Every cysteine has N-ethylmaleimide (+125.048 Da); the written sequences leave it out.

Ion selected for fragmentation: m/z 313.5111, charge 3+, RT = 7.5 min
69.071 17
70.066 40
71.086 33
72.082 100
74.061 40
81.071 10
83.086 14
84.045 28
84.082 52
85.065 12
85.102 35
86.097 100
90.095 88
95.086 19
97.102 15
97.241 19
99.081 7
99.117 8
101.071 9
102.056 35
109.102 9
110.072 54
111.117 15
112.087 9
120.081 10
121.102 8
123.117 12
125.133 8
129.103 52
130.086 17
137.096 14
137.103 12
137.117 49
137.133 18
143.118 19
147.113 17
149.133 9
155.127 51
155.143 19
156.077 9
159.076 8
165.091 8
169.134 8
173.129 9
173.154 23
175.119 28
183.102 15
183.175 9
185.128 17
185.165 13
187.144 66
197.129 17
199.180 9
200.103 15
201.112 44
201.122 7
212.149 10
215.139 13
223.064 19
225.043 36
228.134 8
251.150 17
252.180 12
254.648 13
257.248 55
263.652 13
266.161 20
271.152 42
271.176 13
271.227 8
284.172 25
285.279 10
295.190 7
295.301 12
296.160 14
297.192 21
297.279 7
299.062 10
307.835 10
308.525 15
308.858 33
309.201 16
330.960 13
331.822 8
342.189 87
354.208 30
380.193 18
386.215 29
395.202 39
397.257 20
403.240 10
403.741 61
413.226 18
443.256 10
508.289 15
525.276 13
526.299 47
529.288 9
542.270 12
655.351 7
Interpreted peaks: 74.061 is y1²⁺; 84.045 is immonium E-H2O; 84.082 is immonium K-NH3; 86.097 is immonium L/I; 102.056 is immonium E; 110.072 is immonium H; 112.087 is immonium R-NH3; 129.103 is y1-H2O; 130.086 is y1-NH3; 147.113 is y1; 254.648 is y4-H2O²⁺; 263.652 is y4²⁺; 266.161 is y2-H2O; 271.152 is b2; 284.172 is y2; 307.835 is precursor-NH3³⁺; 342.189 is b3; 380.193 is int ELH; 397.257 is y3; 413.226 is b4; 508.289 is y4-H2O; 526.299 is y4; 542.270 is b5; 655.351 is b6
Peptide matches:
1) RNAAELHK, 0.99
Mods: none; Molecular formula: C39H67N15O12; Calculated mass: 937.5094 Da; Precursor mass error: +2.2 ppm; Explained intensity: 33%; Bonds covered: 6 of 7; Source protein: Glucosidase 2 subunit beta (GCS2beta, Q9VJD1); Location: 142-149; Species: Drosophila melanogaster; Order not fixed by the main ion series: R1-N2

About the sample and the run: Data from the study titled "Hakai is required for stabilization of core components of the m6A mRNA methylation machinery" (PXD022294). The material is from Drosophila melanogaster. Digestion was done with trypsin. Tandem mass spectra were obtained on Q Exactive Plus by means of HCD fragmentation.